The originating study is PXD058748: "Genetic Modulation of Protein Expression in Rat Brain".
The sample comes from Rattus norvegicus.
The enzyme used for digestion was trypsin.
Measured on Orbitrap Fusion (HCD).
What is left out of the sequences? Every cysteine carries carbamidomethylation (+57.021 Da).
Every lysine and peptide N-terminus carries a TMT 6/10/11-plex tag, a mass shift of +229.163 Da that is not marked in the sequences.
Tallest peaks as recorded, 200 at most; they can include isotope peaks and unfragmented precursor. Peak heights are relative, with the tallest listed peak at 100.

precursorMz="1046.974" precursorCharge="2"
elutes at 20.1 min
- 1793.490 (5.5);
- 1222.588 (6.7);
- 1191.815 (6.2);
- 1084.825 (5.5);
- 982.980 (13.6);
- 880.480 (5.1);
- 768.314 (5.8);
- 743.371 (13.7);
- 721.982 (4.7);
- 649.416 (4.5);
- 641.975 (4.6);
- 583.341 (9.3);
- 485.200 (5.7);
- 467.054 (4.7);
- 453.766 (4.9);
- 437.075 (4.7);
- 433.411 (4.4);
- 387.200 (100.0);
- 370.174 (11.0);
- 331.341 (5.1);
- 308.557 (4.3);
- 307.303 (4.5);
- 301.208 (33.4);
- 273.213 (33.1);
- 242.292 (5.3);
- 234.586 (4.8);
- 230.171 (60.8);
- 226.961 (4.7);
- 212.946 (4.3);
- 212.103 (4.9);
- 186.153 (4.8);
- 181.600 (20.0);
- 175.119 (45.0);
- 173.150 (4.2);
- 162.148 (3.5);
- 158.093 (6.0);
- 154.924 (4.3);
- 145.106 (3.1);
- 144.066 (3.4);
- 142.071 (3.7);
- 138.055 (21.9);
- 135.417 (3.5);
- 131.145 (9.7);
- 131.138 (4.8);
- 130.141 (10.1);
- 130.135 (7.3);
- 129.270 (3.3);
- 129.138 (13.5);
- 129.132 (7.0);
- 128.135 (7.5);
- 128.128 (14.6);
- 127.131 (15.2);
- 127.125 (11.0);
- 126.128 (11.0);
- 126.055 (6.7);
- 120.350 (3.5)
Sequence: APGGACM(+15.99)QNAM(+15.99)QLDPDR, probability 0.90
Molecular formula: C80[13C]4H138N25[15N]O30S3
Monoisotopic mass: 2091.9339 Da
Bond coverage: 5 of 16
Protein match: ADP-ribosylhydrolase ARH1 (Adprh, Q02589)
Location: 103-119
Taxon: Rattus norvegicus
Residues the ladder does not order: P2-A5, M7-D14, P15-D16
Peaks accounted for: y1 175.119; y3 387.200; b1 301.208; b5 583.341; b6 743.371; y1-NH3 158.093; y3-NH3 370.174; y4-NH3 485.200; a1 273.213; int PGG 212.103; tag ion 230.171; tag reporter 126.128; tag reporter 127.125; tag reporter 127.131; tag reporter 128.128; tag reporter 128.135; tag reporter 129.132; tag reporter 129.138; tag reporter 130.135; tag reporter 130.141; tag reporter 131.138; tag reporter 131.145